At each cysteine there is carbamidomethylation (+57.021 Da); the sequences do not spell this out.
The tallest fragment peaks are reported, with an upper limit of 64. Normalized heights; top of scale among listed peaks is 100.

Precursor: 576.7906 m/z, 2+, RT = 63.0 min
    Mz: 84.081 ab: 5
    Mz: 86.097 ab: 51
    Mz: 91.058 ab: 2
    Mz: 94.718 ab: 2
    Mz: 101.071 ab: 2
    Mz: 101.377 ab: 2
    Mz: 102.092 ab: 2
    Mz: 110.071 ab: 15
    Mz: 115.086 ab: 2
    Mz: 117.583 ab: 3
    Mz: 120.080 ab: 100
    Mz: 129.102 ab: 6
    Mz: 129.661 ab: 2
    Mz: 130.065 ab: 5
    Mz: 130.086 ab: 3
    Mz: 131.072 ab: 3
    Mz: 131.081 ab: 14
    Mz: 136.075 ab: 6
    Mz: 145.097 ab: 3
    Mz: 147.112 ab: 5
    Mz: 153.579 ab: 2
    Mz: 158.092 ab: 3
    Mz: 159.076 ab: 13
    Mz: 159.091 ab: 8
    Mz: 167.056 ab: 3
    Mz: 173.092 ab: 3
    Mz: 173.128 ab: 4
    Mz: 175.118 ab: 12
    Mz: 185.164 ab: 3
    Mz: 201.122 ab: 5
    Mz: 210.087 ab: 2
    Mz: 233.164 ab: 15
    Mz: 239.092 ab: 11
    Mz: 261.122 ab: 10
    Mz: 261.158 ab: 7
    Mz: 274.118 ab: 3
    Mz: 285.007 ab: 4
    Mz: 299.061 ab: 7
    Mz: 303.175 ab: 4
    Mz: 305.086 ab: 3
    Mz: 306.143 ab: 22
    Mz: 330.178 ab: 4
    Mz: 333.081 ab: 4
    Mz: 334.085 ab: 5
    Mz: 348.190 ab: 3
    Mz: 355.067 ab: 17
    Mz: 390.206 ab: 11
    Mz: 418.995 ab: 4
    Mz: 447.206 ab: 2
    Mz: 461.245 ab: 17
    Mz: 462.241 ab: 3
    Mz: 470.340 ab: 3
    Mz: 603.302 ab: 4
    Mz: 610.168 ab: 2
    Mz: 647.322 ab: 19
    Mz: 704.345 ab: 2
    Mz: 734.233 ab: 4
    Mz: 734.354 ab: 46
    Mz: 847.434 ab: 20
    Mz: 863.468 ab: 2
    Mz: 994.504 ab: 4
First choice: SAFLSWASGAR (99%)
Bond coverage: 8 of 10
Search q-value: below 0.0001
From protein: lipopolysaccharide heptosyltransferase II (NITMOv2_3518, A0A0K2GG35)
What each peak is: imm L/I at 86.097 | imm F at 120.080 | a2 at 131.081 | y1-NH3 at 158.092 | b2 at 159.076 | imm W at 159.091 | internal-LS-CO at 173.128 | y1 at 175.118 | internal-LS at 201.122 | internal-FL-CO at 233.164 | internal-FL at 261.158 | internal-SW at 274.118 | y3 at 303.175 | b3 at 306.143 | internal-FLS-H2O at 330.178 | internal-FLS at 348.190 | y4 at 390.206 | y5 at 461.245 | y6 at 647.322 | y7 at 734.354 | y8 at 847.434 | y9 at 994.504

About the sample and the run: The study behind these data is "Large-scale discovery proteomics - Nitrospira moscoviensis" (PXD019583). The sample material stems from Nitrospira moscoviensis. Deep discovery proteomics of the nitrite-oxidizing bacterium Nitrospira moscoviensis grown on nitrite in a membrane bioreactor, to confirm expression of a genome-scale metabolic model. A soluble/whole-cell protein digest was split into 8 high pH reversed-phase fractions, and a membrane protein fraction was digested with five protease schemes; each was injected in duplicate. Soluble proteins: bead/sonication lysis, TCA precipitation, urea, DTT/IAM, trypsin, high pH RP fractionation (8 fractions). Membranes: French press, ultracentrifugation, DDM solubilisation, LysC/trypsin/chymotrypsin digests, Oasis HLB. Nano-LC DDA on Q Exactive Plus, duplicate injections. Protease used: trypsin.